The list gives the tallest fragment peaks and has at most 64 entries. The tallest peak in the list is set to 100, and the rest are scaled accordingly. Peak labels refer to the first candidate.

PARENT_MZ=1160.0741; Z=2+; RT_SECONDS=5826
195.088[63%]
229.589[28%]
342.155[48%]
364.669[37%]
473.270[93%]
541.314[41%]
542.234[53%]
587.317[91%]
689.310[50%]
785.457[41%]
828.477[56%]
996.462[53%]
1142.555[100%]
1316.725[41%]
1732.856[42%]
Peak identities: 195.088: b2, 342.155: b3, 473.270: y4, 542.234: b5, 587.317: y5, 689.310: b6, 785.457: y7, 1732.856: b16
Suggested sequence: GHFEAFGTLTDC[Carbamidomethyl]VVVVNPQTK
Confidence: 90%
Modified residues: carbamidomethylation on C12 | Chemical formula: C103H159N27O32S | Precursor mass error: -1.2 ppm | Intensity explained: 57% | Cleavages seen: 7 of 20 | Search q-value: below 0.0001 | Organism: Homo sapiens | Observed mass: 2318.134 Da | Residues the ladder does not order: G1-H2, E4-A5, G7-V14, P18-K21

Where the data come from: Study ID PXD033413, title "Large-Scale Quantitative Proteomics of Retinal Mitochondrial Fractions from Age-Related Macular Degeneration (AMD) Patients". The sample analysed here came from Homo sapiens. The proteins underwent trypsin digestion. The measurements were made on Orbitrap Fusion Lumos.